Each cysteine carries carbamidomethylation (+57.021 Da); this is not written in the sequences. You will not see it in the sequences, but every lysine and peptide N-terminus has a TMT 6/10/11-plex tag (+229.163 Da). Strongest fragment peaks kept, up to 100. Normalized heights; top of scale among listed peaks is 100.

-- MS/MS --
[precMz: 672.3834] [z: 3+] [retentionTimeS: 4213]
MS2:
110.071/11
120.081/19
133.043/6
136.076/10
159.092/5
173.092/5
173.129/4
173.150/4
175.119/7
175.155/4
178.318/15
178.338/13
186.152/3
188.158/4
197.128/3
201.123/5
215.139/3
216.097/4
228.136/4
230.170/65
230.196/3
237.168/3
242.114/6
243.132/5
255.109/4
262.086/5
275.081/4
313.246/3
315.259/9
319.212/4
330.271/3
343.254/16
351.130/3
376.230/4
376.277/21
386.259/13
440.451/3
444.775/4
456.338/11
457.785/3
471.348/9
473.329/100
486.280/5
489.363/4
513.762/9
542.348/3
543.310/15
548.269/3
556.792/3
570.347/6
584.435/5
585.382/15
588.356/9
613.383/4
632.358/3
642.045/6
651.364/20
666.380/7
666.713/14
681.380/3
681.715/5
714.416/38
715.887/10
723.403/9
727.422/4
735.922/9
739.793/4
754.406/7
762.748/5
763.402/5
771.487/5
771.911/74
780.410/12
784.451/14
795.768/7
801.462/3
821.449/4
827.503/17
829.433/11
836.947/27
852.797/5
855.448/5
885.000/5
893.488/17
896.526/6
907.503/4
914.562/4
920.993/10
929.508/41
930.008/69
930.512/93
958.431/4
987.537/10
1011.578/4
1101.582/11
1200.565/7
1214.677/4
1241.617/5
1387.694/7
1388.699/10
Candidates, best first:
#1 LLEEICNLGRDPK [99%]
Modified residues: only the fixed ones; Molecular formula: C82[13C]8H153N21[15N]2O26S; Calculated monoisotopic mass: 2014.1287 Da; Mass error: -0.2 ppm; Share of listed intensity explained: 44%; Source protein: E3 ubiquitin-protein ligase HUWE1 (HUWE1, Q7Z6Z7); Protein positions: 684-696; Protein's organism: Homo sapiens; Measured neutral mass: 2014.128 Da
Annotated peaks:
mz,ion
473.33,y2
771.91,b11++
230.17,intact tag
836.95,y12++
376.28,y1
651.36,y9++
827.50,b5
343.25,b1
585.38,b3
784.45,y5-NH3
666.71,precursor-NH3+++
780.41,y11++
1101.58,b7
456.34,b2
987.54,b6
715.89,y10++
315.26,a1
588.36,y3
666.38,precursor-H2O+++
133.04,immonium C(cam)
570.35,y3-H2O
243.13,int(LE)
763.40,b11-NH3++
1011.58,y7-NH3
914.56,y6
275.08,int(CN)
1214.68,b8
228.14,int(NL)
237.17,y2++
215.14,int(LE-CO)
457.79,y6++

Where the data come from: Material from Homo sapiens was analysed. Experimental condition: material: cultured cells. Protease: trypsin. The peptide ions were fragmented by HCD; the mass spectrometer was Orbitrap Fusion Lumos.